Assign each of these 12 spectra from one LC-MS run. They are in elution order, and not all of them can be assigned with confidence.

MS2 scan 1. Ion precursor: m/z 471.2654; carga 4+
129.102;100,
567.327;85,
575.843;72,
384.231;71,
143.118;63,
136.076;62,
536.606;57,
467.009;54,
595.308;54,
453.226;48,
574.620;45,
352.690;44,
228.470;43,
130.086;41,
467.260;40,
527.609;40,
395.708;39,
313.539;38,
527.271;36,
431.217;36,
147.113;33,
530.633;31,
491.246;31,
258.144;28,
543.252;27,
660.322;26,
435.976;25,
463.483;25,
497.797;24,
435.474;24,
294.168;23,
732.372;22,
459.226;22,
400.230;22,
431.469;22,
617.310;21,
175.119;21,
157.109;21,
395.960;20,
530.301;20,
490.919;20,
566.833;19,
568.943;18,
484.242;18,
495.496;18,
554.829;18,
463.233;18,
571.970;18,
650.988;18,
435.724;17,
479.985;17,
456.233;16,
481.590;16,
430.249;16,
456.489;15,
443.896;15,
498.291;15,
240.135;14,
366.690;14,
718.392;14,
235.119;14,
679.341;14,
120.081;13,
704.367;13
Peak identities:
120.081: F immonium
157.109: y1-H2O
175.119: y1
294.168: b2
313.539: y8^3+
366.690: b6^2+
384.231: y10^3+
400.230: y4
431.217: b4-NH3
463.233: internal HPDL
467.009: p-NH3^4+
467.260: p-NH3^4+ M+1
530.301: y14^3+
530.633: y14^3+ M+1
566.833: y10-H2O^2+
567.327: y10-NH3^2+
575.843: y10^2+
595.308: b5
732.372: b6
Plausible peptides:
* RHPGFHPDLLRRPGAR | 90%
PTMs: none
Mass error: -1.1 ppm

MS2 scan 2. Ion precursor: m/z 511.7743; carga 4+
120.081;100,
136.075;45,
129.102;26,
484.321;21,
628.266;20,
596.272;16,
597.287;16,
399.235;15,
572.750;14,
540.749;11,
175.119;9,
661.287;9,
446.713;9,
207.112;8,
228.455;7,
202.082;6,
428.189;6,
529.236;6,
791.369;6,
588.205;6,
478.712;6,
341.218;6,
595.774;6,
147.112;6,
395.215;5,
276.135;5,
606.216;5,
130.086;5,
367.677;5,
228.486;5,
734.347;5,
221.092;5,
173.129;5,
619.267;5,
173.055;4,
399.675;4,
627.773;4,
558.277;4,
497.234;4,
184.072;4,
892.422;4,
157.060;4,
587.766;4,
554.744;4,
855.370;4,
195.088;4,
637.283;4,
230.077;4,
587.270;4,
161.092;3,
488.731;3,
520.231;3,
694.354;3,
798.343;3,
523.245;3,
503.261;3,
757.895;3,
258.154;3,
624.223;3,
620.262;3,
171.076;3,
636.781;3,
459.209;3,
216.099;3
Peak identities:
120.081: F immonium
129.102: y1-H2O
130.086: y1-NH3
147.112: y1
184.072: b2-H2O
202.082: b2
503.261: b10-H2O^2+
757.895: y14^2+
Plausible peptides:
* SNSLKAPSTHVTKPSFSQK | 60%
* anything else | 40%

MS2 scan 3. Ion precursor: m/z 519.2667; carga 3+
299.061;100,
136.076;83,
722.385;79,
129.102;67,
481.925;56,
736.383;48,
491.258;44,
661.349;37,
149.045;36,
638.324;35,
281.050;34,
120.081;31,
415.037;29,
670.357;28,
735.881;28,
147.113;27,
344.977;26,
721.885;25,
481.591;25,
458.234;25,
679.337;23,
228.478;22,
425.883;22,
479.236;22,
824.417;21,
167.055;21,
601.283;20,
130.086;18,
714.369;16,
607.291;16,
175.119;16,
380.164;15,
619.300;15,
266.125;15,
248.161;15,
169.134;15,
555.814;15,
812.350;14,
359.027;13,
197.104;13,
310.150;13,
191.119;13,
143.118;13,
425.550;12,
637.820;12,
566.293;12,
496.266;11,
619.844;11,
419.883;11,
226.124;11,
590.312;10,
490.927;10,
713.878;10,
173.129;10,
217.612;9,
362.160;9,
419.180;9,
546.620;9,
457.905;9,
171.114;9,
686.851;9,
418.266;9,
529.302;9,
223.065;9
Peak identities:
129.102: y1-H2O
130.086: y1-NH3
136.076: Y immonium
147.113: y1
310.150: b6^2+
419.180: b4
590.312: y5
601.283: b6-H2O
619.300: b6
661.349: y6
714.369: b7-H2O
824.417: y7
Plausible peptides:
* GSHHLSIYAENSLK | 90%
PTMs: none
Mass error: -0.5 ppm

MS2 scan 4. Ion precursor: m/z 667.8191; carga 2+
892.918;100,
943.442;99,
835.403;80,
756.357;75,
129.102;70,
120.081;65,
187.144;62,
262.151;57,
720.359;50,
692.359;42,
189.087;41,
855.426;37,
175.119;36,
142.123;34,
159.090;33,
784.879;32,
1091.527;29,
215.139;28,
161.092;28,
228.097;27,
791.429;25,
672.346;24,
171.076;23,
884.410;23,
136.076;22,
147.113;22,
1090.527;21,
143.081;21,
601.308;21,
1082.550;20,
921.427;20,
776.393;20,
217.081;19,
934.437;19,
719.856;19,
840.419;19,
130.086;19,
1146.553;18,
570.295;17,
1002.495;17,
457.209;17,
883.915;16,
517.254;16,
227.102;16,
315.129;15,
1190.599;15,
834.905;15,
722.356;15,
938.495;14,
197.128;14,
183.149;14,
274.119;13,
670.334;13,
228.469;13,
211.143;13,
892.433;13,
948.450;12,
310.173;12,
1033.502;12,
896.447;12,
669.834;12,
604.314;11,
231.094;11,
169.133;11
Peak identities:
120.081: F immonium
129.102: y1-H2O
130.086: y1-NH3
136.076: Y immonium
147.113: y1
161.092: a2
171.076: b2-H2O
189.087: b2
228.097: b3-H2O
310.173: y2
315.129: b4-H2O
457.209: y3
570.295: y4
692.359: y6-CH4SO
756.357: y6
791.429: y7-CH4SO
855.426: y7
938.495: y8-CH4SO
1002.495: y8
1082.550: y10-CH4SO
1146.553: y10
Plausible peptides:
* STGSFVGELM[+15.9949]YK | 99%
PTMs: oxidation on M10
Mass error: +0.9 ppm

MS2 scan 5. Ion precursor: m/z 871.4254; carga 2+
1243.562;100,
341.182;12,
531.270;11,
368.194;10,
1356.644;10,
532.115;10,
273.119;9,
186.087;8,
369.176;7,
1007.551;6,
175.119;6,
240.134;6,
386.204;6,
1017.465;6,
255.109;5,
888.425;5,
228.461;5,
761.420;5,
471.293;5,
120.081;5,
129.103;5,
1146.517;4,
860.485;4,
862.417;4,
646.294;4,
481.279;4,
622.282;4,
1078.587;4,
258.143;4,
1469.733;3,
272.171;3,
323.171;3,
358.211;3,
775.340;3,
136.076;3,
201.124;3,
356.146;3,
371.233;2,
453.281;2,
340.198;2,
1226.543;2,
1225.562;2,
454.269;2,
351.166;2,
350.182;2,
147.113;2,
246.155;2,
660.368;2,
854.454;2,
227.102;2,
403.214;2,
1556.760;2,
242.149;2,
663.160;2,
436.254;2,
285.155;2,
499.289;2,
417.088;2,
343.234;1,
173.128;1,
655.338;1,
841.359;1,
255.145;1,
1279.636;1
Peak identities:
173.128: internal SL-CO
175.119: y1
186.087: b2
201.124: internal SL
227.102: internal PE
240.134: internal GSL-H2O
255.109: b3-H2O
255.145: y2-NH3
258.143: internal GSL
272.171: y2
273.119: b3
356.146: internal PEE
358.211: a4
368.194: b4-H2O
369.176: b4-NH3
386.204: b4
403.214: y3
471.293: a5
481.279: b5-H2O
499.289: b5
531.270: y4
622.282: y10^2+
646.294: y5
775.340: y6
862.417: p-H2O^2+
888.425: y7
1017.465: y8
1146.517: y9
1225.562: y10-H2O
1226.543: y10-NH3
1243.562: y10
1356.644: y11
1469.733: y12
1556.760: y13
Plausible peptides:
* QGSLLPEELEDQMPR | 99%
PTMs: none
Mass error: +0.6 ppm

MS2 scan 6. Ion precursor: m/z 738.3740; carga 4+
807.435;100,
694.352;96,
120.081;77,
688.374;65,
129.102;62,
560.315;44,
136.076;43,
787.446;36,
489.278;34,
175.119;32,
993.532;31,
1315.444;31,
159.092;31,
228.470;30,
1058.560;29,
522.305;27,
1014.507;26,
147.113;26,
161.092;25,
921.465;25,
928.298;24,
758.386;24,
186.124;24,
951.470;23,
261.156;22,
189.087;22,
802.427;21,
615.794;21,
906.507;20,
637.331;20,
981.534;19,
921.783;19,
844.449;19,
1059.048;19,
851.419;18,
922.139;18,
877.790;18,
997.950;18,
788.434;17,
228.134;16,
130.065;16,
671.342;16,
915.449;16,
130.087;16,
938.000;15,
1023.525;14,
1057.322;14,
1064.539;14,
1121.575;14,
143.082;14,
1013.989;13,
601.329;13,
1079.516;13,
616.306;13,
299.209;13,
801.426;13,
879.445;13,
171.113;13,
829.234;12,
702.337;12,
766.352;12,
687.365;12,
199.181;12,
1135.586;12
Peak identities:
129.102: y1-H2O
130.087: y1-NH3
136.076: Y immonium
147.113: y1
161.092: a2
189.087: b2
261.156: y2
671.342: y6-NH3
877.790: y24^3+
921.465: y25^3+
Plausible peptides:
* TSMTEEYRVPDGMVGLIIGRGGEQINK | 60%
* anything else | 40%

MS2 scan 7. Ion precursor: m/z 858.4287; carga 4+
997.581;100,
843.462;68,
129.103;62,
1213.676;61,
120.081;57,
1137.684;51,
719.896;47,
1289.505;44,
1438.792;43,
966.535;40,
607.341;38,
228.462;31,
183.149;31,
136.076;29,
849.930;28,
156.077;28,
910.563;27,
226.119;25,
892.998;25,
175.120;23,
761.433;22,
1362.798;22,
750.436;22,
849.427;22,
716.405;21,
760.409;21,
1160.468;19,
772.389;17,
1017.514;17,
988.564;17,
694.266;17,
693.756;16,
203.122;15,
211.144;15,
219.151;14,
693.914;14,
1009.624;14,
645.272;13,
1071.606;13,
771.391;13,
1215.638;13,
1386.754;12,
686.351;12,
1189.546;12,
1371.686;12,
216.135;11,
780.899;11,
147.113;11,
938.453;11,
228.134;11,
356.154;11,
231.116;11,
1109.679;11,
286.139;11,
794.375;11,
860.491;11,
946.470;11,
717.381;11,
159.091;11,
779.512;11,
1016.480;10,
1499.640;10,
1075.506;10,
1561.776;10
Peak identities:
120.081: F immonium
175.120: y1
211.144: b2-NH3
286.139: internal VGE
716.405: y6
750.436: y14^2+
843.462: y16^2+
892.998: y17^2+
966.535: y18^2+
997.581: y9
1071.606: y20^2+
1160.468: b10
1289.505: b11
1386.754: y13
1499.640: b13
Plausible peptides:
* VKEVEDDDDDEPIFVGEISSSKPAISNILNR | 90%
PTMs: none
Mass error: +2.0 ppm

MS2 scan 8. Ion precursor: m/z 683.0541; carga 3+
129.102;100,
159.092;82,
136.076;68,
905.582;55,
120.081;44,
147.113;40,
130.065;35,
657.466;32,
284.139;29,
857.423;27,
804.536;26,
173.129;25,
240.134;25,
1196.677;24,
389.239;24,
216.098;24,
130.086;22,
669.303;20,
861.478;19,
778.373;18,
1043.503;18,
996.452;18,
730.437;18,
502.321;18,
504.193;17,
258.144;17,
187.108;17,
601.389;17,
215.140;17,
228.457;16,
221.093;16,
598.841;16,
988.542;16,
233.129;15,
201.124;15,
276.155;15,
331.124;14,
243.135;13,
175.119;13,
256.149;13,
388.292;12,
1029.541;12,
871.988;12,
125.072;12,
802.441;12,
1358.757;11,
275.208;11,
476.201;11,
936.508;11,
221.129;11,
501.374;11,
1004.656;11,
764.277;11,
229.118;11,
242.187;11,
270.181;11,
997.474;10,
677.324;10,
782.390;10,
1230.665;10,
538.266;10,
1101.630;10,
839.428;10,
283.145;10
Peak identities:
120.081: F immonium
129.102: y1-H2O
130.086: y1-NH3
147.113: y1
159.092: W immonium
240.134: b2-H2O
258.144: b2
270.181: internal GVI
275.208: y2
388.292: y3
501.374: y4
657.466: y6
804.536: y7
857.423: b7
905.582: y8
1004.656: y9
1043.503: b8
Plausible peptides:
* EKLEEIDWVTFGVILKK | 99%
PTMs: none
Mass error: +0.2 ppm

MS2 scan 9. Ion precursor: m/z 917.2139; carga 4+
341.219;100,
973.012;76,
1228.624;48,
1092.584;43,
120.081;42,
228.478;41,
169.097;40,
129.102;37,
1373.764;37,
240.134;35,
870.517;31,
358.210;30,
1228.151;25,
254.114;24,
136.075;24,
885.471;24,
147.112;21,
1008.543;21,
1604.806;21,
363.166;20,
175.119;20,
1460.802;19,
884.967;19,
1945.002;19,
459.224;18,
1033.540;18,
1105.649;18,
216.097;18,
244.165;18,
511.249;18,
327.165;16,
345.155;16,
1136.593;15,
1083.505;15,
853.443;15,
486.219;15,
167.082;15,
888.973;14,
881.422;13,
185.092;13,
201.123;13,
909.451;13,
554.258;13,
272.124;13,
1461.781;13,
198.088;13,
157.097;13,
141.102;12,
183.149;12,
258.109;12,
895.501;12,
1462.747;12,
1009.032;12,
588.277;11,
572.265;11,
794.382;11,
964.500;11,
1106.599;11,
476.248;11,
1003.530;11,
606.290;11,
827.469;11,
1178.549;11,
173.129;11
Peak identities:
120.081: F immonium
129.102: y1-H2O
141.102: internal PA-CO
147.112: y1
157.097: internal SP-CO
167.082: internal SP-H2O
169.097: internal PA
185.092: internal SP
198.088: b2-H2O
216.097: b2
240.134: internal PAA
244.165: y2
254.114: internal SPS-H2O
272.124: internal SPS
327.165: internal SPAA
341.219: y3
345.155: b3-H2O
358.210: internal PIF
363.166: b3
459.224: b4-NH3
476.248: b4
511.249: internal PSSPAA
606.290: b5-NH3
853.443: y16^2+
870.517: y8
888.973: y17^2+
909.451: b8
964.500: y19-NH3^2+
973.012: y19^2+
1008.543: y20^2+
1092.584: y22^2+
1228.151: y25^2+
1373.764: y12
1460.802: y13
1945.002: y19
Plausible peptides:
* QSFLFGTQNTSPSSPAAPAASSASPMFKPIFTAPPK | 90%
PTMs: none
Mass error: +0.8 ppm

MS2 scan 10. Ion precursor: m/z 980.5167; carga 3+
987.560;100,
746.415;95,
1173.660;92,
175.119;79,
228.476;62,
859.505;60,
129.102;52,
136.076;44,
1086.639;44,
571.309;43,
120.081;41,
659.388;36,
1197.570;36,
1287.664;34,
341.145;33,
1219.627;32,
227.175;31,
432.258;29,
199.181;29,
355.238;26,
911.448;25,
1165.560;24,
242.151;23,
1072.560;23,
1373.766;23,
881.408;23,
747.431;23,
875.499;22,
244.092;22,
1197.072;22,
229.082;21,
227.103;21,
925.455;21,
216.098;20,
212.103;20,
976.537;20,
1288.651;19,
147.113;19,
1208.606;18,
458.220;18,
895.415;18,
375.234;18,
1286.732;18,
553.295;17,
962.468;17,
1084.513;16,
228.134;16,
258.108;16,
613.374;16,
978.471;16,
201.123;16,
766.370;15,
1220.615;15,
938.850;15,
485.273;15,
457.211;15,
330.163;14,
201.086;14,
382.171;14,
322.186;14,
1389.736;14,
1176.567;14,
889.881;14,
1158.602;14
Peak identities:
175.119: y1
199.181: a2
201.123: internal SL
212.103: internal NP
216.098: internal QS
227.103: internal EP
227.175: b2
228.134: internal VQ
242.151: internal LQ
244.092: internal EN
258.108: internal QE
341.145: internal PEN
355.238: b3
375.234: y3
432.258: y4
485.273: y9-H2O^2+
553.295: b5-H2O
571.309: b5
659.388: y6
746.415: y7
859.505: y8
911.448: b8
987.560: y9
1086.639: y10
1173.660: y11
1208.606: b11
1286.732: y12
1373.766: y13
Plausible peptides:
* LLQSEPENPSLQETSLSVQLSNLGTVR | 99%
PTMs: none
Mass error: +1.2 ppm

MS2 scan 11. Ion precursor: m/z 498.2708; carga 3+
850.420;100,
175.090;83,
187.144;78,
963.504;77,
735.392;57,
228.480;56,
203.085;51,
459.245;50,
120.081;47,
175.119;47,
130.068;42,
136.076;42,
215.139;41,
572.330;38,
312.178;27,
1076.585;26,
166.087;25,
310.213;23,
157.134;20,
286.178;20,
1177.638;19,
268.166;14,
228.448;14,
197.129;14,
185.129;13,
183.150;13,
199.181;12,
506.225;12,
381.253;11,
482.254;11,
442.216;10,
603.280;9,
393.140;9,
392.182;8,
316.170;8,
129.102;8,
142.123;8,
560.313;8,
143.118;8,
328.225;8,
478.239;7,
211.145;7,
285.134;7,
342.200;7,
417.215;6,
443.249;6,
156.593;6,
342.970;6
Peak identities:
120.081: F immonium
136.076: Y immonium
156.593: y2^2+
157.134: internal AL-CO
175.090: a2
175.119: y1
185.129: internal AL
187.144: internal LT-CO
197.129: internal LT-H2O
203.085: b2
215.139: internal LT
268.166: internal ALT-H2O
285.134: internal FH
286.178: internal ALT
310.213: internal LTL-H2O
312.178: y2
316.170: b3
328.225: internal LTL
342.200: internal LLD
392.182: internal LDY
417.215: b4
442.216: y3-NH3
443.249: internal TLLD
459.245: y3
482.254: y7^2+
572.330: y4
735.392: y5
850.420: y6
963.504: y7
1076.585: y8
1177.638: y9
Plausible peptides:
* MALTLLDYLFHR | 99%
PTMs: none
Mass error: -0.2 ppm

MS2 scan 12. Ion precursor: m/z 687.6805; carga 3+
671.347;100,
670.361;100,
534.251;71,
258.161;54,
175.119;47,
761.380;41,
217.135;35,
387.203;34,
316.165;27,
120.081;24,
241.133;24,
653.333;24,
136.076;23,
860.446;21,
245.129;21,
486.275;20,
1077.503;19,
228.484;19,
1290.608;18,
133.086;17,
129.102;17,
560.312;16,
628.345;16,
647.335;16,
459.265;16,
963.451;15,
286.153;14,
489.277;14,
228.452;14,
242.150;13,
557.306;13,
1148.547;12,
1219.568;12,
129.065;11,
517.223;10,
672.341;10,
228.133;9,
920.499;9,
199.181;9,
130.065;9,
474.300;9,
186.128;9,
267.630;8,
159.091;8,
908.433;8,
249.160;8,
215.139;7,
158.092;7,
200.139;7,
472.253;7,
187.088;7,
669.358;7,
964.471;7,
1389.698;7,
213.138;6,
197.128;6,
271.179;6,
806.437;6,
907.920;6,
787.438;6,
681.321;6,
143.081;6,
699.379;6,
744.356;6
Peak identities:
120.081: F immonium
158.092: y1-NH3
159.091: W immonium
175.119: y1
242.150: internal AAV
258.161: a2
267.630: y4^2+
286.153: b2
316.165: internal PFA
387.203: internal PFAA
517.223: y4-NH3
534.251: y4
557.306: internal PFAAVA
647.335: y5
672.341: b6
744.356: y6-NH3
761.380: y6
860.446: y7
963.451: y8
1077.503: y9
1148.547: y10
1219.568: y11
1290.608: y12
1389.698: y13
Plausible peptides:
* WVPFAAVAAANCVNIPMMR | 99%
PTMs: none
Mass error: +1.9 ppm

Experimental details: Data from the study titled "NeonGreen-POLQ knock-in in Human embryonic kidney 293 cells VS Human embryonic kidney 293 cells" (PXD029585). The sample was taken from Homo sapiens. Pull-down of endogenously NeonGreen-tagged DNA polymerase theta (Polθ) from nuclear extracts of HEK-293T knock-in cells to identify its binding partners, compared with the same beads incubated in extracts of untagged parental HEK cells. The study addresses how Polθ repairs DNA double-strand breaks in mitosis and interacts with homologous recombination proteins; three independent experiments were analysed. Nuclear extracts (5 mg) immunoprecipitated with mNeonGreen-Trap magnetic agarose beads, on-bead trypsin/LysC digestion, C18 StageTip desalting; label-free nanoLC-MS/MS on Orbitrap Exploris 480. Experimental condition: strain: HEK-293T; material: nuclear extract; extract: mNeonGreen-Trap immunoprecipitation. Digest: trypsin. The measurements used Orbitrap Exploris 480 as the mass spectrometer and HCD for fragmentation.